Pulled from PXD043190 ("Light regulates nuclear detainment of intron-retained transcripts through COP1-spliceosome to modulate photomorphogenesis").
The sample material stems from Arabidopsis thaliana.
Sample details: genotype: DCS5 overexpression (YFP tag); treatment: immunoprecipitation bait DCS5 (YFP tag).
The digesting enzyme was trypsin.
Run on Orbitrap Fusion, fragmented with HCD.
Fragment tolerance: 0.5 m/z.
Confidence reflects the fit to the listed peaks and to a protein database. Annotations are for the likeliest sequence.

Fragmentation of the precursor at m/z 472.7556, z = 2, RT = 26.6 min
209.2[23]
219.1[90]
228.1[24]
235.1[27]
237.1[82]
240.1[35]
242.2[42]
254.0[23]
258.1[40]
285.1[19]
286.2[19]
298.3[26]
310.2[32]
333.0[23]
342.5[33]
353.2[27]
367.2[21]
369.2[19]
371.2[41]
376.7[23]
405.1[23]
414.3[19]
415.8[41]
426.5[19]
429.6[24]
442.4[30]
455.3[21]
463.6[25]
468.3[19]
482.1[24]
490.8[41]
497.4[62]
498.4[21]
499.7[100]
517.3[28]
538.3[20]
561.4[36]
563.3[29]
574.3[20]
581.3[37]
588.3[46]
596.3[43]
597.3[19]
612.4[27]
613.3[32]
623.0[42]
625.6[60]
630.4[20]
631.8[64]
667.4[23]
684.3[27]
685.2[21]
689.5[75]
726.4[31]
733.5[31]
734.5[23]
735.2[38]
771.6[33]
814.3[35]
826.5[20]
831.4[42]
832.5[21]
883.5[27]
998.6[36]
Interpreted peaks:
219.1 y2
574.3 y5
831.4 y7
242.2 b2
371.2 b3
612.4 b5
726.4 b6
353.2 b3-H2O
832.5 y7 isotope
Matches:
* IKEQLNAE | secure, 98%
Mods: none | Molecular formula: C40H69N11O15 | Bonds covered: 5 of 7 | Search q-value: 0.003 | From protein: Protein BOLA4, chloroplastic/mitochondrial (BOLA4, Q9LF68) | Protein positions: 109-116 | Protein's organism: Arabidopsis thaliana | Cleavage: one end was not made by the enzyme